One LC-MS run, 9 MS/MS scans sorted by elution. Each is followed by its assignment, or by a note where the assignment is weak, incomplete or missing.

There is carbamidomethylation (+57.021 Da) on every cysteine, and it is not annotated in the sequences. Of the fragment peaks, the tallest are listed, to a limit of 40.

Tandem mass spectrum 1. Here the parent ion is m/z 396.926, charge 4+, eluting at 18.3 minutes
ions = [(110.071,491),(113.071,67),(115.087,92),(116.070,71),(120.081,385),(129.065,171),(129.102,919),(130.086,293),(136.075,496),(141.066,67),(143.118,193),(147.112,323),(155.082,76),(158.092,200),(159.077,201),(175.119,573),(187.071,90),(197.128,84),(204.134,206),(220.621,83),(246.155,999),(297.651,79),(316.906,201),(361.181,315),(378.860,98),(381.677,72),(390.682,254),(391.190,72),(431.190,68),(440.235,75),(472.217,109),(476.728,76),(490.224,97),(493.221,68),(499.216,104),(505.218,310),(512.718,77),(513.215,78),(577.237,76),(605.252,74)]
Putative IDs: unassigned
Precursor neutral mass: 1583.675 Da

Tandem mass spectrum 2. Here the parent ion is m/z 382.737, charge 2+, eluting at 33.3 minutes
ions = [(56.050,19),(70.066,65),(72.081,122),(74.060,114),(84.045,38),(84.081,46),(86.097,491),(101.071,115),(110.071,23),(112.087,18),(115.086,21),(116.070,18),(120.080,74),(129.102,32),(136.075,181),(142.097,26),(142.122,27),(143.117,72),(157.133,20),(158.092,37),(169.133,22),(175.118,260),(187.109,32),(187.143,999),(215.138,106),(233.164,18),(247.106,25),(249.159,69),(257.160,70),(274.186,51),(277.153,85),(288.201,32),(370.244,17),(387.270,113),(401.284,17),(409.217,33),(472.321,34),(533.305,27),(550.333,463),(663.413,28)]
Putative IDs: unidentified
Precursor neutral mass: 763.459 Da

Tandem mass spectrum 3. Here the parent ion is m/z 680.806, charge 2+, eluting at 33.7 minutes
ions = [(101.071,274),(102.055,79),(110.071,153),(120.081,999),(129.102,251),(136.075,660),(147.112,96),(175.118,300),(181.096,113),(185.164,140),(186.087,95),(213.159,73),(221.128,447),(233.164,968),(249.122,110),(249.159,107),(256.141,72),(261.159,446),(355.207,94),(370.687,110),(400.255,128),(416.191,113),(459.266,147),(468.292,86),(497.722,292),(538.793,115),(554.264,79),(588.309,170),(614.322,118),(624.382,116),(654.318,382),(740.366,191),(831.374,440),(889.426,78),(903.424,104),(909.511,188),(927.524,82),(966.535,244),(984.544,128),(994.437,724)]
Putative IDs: none found
Precursor neutral mass: 1359.597 Da

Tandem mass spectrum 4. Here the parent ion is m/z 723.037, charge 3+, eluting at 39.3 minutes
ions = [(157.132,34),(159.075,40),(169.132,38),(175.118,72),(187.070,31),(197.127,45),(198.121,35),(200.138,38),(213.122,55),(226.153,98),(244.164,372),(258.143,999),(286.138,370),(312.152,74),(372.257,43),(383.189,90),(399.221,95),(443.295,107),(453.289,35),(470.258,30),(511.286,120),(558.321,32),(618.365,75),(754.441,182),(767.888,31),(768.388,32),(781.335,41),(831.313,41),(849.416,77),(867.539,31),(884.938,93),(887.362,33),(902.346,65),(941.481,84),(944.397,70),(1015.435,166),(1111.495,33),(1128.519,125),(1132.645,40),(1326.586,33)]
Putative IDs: no reliable match
Precursor neutral mass: 2166.089 Da

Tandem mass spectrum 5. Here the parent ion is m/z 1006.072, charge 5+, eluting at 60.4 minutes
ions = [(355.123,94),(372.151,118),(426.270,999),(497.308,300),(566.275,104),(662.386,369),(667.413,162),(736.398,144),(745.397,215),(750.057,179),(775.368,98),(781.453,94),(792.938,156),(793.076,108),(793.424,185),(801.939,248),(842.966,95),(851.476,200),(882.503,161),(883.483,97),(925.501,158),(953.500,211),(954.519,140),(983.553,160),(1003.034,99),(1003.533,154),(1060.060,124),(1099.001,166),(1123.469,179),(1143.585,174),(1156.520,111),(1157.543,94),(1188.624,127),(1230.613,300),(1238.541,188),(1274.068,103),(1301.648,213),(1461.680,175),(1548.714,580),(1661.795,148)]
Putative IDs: none found
Precursor neutral mass: 5025.324 Da

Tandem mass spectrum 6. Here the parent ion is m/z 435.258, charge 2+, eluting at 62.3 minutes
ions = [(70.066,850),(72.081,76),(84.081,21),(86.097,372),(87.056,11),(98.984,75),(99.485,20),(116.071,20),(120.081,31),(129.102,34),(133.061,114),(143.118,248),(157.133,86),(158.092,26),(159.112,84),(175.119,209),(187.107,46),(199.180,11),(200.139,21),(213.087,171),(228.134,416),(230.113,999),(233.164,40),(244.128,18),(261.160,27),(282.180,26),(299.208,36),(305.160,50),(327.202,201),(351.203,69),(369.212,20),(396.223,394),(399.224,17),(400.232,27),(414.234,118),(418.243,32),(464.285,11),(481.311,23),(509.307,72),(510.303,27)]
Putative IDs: unknown
Precursor neutral mass: 868.501 Da

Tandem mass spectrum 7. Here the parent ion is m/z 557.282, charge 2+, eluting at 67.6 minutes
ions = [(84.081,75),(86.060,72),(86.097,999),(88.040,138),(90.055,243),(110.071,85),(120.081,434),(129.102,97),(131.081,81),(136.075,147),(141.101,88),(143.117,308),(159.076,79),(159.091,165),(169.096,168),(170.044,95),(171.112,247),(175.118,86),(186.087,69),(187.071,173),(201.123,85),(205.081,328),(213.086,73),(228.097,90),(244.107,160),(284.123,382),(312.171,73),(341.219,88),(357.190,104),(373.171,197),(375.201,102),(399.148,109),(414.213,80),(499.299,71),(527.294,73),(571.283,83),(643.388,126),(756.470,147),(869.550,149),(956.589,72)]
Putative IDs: no confident match
Precursor neutral mass: 1112.549 Da

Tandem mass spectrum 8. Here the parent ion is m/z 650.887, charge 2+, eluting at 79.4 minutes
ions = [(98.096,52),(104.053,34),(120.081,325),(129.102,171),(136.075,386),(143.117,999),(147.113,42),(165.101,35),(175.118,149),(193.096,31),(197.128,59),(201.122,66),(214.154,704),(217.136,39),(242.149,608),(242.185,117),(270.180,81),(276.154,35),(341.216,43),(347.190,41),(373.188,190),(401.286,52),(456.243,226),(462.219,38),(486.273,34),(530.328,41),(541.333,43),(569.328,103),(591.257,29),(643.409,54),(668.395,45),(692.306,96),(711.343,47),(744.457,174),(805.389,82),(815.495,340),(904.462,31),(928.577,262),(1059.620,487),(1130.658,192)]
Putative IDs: none found
Precursor neutral mass: 1299.759 Da

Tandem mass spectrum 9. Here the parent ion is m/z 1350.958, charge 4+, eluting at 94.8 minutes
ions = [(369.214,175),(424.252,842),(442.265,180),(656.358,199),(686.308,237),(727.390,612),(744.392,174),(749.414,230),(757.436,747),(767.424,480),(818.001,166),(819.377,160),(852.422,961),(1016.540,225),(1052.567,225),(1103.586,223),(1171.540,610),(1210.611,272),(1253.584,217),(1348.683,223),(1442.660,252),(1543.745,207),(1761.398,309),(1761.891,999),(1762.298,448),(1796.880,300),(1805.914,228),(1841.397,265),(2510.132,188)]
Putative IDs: no peptide assigned
Precursor neutral mass: 5399.803 Da

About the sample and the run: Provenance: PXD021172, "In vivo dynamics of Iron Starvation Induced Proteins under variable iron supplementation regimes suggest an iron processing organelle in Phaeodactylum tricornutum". Source species: Phaeodactylum tricornutum. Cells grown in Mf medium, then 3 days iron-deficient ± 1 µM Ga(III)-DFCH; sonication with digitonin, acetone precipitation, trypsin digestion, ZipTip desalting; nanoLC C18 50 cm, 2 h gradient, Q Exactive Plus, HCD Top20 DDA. Recorded for this sample: material: cells. The protease used was trypsin. Spectra from Q Exactive Plus.